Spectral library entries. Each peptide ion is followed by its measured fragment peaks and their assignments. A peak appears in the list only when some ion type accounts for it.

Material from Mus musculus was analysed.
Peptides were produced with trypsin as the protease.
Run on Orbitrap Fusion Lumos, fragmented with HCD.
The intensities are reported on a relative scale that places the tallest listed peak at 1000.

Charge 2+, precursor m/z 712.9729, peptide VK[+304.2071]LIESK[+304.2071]
305.214;662 <tag ion>
451.320;812 <y1+>
532.379;737 <b2+>
538.352;880 <y2+>
617.467;164 <a3+>
645.461;757 <b3+>
649.383;150 <y3-H2O+>
663.438;300 <y6++>
667.395;929 <y3+>
703.966;128 <prec-H2O++>
730.552;212 <a4+>
758.546;1000 <b4+>
780.480;578 <y4+>
859.600;122 <a5+>
887.590;832 <b5+>
893.563;858 <y5+>
956.613;108 <b6-H2O+>
974.623;250 <b6+>
Conf.: 99%

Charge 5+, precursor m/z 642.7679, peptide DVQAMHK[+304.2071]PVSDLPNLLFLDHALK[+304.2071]
110.071;324 <Imm-H>
120.081;180 <Imm-F>
187.108;429 <a2+>
197.129;90 <int(PV)>
209.103;108 <int(HA)>
212.103;586 <int(PN)>
215.103;90 <b2+>
233.165;123 <int(LF-CO)>
253.093;149 <int(DH)>
261.159;104 <int(LF)>
305.215;270 <tag ion>
324.130;126 <int(DHA)>
325.187;287 <int(LPN)>
343.162;223 <b3+>
386.753;349 <y4++>
399.187;249 <int(PVSD)>
414.198;291 <b4+>
437.214;93 <int(LDHA)>
444.268;200 <y5++>
451.320;945 <y1+>
500.811;198 <y6++>
557.804;685 <b7++>
564.405;884 <y2+>
570.368;144 <int(HK[+304.2071])>
574.344;771 <y7++>
630.887;397 <y8++>
635.442;638 <y3+>
682.298;190 <b6+>
687.427;167 <y9++>
701.414;87 <int(MHK[+304.2071])>
744.449;224 <y10++>
747.895;86 <b11-H2O++>
748.391;92 <b11-H2O++ isotope>
756.894;1000 <b11++>
772.506;187 <y4+>
792.977;136 <y11++>
813.437;583 <b12++>
887.529;195 <y5+>
918.984;237 <b14++>
1000.611;115 <y6+>
1114.599;193 <b7+>
1147.684;92 <y7+>
Conf.: 99%

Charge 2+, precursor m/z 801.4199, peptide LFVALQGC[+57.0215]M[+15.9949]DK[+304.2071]
101.071;51 <Imm-Q>
120.081;188 <Imm-F>
157.134;84 <int(AL-CO)>
171.113;91 <int(VA)>
185.129;88 <int(AL)>
219.149;86 <int(FV-CO)>
233.165;717 <a2+>
242.150;143 <int(LQ)>
247.144;138 <int(FV)>
261.160;1000 <b2+>
284.197;155 <int(VAL)>
305.215;213 <tag ion>
318.181;261 <int(FVA)>
342.220;65 <b3-H2O+>
360.228;582 <b3+>
403.272;72 <a4+>
431.266;233 <b4+>
451.320;643 <y1+>
520.747;75 <y6-H2O++>
566.348;387 <y2+>
649.386;250 <y3-CH4SO+>
713.386;202 <y3+>
809.415;182 <y4-CH4SO+>
866.437;718 <y5-CH4SO+>
873.414;142 <y4+>
930.434;427 <y5+>
994.498;172 <y6-CH4SO+>
1041.465;176 <y6-NH3+>
1058.501;101 <y6+>
1107.581;161 <y7-CH4SO+>
1178.621;130 <y8-CH4SO+>
Conf.: 99%

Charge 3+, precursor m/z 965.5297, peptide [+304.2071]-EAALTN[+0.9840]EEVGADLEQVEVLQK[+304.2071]
102.055;85 <Imm-E>
201.124;118 <int(EV-CO)>
229.119;166 <int(EV)>
240.098;88 <int(EQ-H2O)>
244.093;73 <int(GAD)>
245.076;118 <int(N[+0.9840]E)>
258.108;118 <int(EQ)>
305.215;284 <tag ion>
343.162;143 <int(VGAD)>
346.125;105 <int(TN[+0.9840]E)>
357.178;122 <int(EQV)>
374.120;88 <int(N[+0.9840]EE)>
434.258;150 <b1+>
451.320;1000 <y1+>
475.168;107 <int(TN[+0.9840]EE)>
505.296;119 <b2+>
562.355;153 <y2-NH3+>
576.333;453 <b3+>
579.379;636 <y2+>
689.415;561 <b4+>
692.464;564 <y3+>
790.463;313 <b5+>
791.531;216 <y4+>
905.492;291 <b6+>
920.577;385 <y5+>
1034.534;259 <b7+>
1163.574;620 <b8+>
1262.646;296 <b9+>
1276.744;105 <y8+>
1505.732;124 <b12+>
Conf.: 90%

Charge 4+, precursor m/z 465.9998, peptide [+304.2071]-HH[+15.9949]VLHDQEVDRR
110.071;1000 <Imm-H>
112.087;97 <Imm-R-NH3>
166.114;582 <y2++>
175.119;596 <y1+>
221.641;190 <b1++>
251.150;108 <int(LH)>
253.093;199 <int(HD)>
273.162;168 <y4++>
298.167;639 <b2++>
305.215;264 <tag ion>
313.210;111 <y2-H2O+>
314.194;155 <y2-NH3+>
331.220;392 <y2+>
347.702;160 <b3++>
352.173;171 <y8+++>
392.707;103 <y6-H2O++>
393.198;134 <y6-NH3++>
401.712;377 <y6++>
414.278;83 <a1+>
429.220;97 <y3-NH3+>
442.274;178 <b1+>
459.225;207 <y7++>
519.243;146 <y8-NH3++>
527.755;355 <y8++>
530.288;104 <b6++>
584.298;209 <y9++>
584.799;216 <y9++ isotope>
595.328;254 <b2+>
633.831;232 <y10++>
666.402;91 <a3+>
694.397;91 <b3+>
701.847;170 <y11-NH3++>
710.360;114 <y11++>
710.859;125 <y11++ isotope>
785.393;88 <y6-NH3+>
807.483;102 <b4+>
900.420;108 <y7-NH3+>
Conf.: 90%